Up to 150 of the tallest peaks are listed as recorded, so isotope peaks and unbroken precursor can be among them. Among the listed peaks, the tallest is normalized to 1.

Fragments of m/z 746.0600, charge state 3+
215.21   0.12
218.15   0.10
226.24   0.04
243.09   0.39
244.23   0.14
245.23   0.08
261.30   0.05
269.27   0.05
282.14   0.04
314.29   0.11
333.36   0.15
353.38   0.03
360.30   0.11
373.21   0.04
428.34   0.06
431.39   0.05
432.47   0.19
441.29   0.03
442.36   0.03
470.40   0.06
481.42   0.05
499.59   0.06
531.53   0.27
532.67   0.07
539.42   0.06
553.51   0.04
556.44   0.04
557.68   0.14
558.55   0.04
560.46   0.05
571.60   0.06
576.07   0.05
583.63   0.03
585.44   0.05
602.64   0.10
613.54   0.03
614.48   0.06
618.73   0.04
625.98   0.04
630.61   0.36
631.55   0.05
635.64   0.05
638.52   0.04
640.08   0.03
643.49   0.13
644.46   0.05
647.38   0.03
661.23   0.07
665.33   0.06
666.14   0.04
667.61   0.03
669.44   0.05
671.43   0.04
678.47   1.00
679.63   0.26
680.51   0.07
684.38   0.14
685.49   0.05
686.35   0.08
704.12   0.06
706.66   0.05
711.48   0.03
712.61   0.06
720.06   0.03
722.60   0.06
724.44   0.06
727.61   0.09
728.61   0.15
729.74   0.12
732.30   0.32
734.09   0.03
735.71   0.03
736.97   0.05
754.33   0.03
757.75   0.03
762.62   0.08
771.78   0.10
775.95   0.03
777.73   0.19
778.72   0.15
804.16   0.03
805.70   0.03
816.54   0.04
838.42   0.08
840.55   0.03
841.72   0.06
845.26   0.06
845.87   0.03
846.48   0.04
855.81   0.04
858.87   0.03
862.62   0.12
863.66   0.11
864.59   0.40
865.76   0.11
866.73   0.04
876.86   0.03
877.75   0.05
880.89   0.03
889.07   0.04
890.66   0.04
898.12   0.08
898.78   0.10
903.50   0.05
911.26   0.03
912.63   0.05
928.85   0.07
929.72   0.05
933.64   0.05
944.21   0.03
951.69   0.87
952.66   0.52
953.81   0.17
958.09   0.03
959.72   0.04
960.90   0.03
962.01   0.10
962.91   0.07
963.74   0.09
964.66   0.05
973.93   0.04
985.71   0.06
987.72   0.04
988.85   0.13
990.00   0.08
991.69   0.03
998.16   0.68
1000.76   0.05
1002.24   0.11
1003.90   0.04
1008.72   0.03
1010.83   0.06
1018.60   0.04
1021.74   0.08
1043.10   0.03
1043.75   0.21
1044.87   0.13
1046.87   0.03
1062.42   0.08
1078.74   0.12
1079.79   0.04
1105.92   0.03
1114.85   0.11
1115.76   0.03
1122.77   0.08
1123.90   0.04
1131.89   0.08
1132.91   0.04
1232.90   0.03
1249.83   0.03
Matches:
#1 IEAQNKPFDAK(+43.01)SSVFVVDAK (0.90)
Mods: carbamylation on K11
Chemical formula: C100H158N26O32
Monoisotopic mass: 2235.1535 Da
Precursor error: +2.1 ppm
Bonds covered: 16 of 19
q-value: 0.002
Measured neutral mass: 2235.158 Da
Order taken from the database: I1-E2, F8-D9, A19-K20
Labelled peaks:
ion	m/z
a2	215.21
y2	218.15
b2	243.09
b3	314.29
y3	333.36
y4	432.47
y5	531.53
y5 isotope	532.67
b5	556.44
b16+++	602.64
b11++	643.49
y6	678.47
y6 isotope	679.63
b6	684.38
b6 isotope	685.49
y13++	728.61
y7	777.73
y8	864.59
y8 isotope	865.76
y16++	898.12
y9	951.69
y17++	962.01
y18-H2O++	988.85
b9	1043.75
b9 isotope	1044.87
b10	1114.85
b10 isotope	1115.76
y10	1122.77
y10 isotope	1123.90

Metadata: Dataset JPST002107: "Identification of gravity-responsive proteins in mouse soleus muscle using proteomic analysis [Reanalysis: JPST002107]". Sample organism: Mus musculus. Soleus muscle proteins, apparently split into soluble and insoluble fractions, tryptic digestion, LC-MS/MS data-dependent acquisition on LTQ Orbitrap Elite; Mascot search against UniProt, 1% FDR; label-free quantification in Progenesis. The proteins underwent trypsin digestion. The measurements used LTQ Orbitrap Elite as the mass spectrometer and CID for fragmentation. MS2 resolution: low (0.5 m/z tolerance).